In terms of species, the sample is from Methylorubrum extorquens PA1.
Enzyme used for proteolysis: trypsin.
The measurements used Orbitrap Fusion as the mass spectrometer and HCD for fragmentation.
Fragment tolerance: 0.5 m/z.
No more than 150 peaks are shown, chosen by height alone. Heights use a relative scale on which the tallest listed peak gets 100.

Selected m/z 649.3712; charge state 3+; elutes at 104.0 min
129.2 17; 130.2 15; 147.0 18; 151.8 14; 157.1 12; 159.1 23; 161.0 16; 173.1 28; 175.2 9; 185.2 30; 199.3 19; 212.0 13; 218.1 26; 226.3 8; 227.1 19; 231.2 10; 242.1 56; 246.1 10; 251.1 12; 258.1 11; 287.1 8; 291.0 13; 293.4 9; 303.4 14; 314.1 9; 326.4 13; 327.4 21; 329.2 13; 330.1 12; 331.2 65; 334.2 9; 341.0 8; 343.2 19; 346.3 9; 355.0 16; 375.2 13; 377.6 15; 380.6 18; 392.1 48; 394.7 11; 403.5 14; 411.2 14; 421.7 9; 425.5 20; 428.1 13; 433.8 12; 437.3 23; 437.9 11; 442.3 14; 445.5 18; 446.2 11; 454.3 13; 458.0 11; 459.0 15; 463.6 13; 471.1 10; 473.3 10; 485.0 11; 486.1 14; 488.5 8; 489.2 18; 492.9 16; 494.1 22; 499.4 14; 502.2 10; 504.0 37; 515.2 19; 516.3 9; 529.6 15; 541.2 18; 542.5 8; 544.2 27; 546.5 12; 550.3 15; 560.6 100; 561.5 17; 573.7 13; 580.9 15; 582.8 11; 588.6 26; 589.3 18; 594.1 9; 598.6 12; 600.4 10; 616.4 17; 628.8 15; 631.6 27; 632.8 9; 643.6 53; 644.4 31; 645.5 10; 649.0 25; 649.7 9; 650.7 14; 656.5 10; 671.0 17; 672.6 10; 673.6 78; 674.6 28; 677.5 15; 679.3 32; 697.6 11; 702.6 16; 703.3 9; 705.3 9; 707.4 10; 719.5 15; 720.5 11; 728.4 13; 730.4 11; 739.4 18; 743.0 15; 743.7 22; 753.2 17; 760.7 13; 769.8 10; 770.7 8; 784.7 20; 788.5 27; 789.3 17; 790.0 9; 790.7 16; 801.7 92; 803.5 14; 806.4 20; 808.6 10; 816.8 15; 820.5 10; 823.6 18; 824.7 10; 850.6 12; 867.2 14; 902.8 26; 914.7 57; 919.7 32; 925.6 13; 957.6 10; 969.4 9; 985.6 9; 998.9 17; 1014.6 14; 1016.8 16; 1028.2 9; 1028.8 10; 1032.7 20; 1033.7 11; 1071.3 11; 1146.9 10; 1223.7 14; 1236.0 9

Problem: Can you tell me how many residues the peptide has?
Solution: Its length is 17 residues.

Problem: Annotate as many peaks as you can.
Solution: 331.2 -> y3 +LAK, 560.6 -> y5 +TQ, 673.6 -> y6 +I, 801.7 -> y7 +Q, 914.7 -> y8 +I, 458.0 -> y8 2+, 753.2 -> y13 2+, 185.2 -> b2 +LA, 442.3 -> b4 +EQ, 719.5 -> b6 +YN, 806.4 -> b7 +S, 919.7 -> b8 +L, 1032.7 -> b9 +L, 573.7 -> b10 2+ +I, 643.6 -> prec-H2O 3+, 561.5 -> y5 isotope, 674.6 -> y6 isotope, 1033.7 -> b9 isotope

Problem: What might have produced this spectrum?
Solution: {"LAEQYNSLLIQITQLAK": 0.99}